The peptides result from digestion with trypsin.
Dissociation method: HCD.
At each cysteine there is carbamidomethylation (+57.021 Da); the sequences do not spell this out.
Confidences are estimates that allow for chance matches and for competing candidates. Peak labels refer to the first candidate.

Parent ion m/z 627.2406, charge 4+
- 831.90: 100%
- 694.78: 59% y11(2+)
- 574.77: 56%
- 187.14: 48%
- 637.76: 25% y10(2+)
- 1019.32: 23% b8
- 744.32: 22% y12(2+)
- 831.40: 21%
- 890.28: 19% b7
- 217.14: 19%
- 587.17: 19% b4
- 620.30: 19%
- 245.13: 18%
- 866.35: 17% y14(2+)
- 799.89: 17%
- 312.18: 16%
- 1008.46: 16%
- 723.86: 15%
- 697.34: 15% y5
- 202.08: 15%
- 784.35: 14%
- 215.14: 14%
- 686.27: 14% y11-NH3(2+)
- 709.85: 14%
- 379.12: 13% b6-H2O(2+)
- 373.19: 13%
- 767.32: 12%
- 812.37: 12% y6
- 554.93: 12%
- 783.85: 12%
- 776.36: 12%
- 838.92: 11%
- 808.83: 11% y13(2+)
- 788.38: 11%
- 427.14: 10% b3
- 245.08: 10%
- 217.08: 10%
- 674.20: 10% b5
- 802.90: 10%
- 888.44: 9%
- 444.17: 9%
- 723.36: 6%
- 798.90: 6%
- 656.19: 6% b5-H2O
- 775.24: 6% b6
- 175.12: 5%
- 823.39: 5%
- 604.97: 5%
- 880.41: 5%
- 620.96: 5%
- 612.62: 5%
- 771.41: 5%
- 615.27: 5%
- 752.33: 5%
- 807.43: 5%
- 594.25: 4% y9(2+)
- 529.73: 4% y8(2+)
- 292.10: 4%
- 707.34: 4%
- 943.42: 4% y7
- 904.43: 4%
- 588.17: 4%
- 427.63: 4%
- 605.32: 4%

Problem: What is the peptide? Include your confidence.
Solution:
1. HCECSTDEVNSEDMDAYCRK (firm)

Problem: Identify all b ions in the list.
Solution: b3, b4, b5, b6, b7 and b8.

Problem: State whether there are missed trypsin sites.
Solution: Cleavage was missed after R19, for a total of 1.

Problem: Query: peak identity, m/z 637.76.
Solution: It is y10(2+) at m/z 637.76: the last 10 residues (SEDMDAYCRK), charge 2+.

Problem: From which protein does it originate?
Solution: Integrin beta-1 (ITGB1, P05556), residues 499 to 518.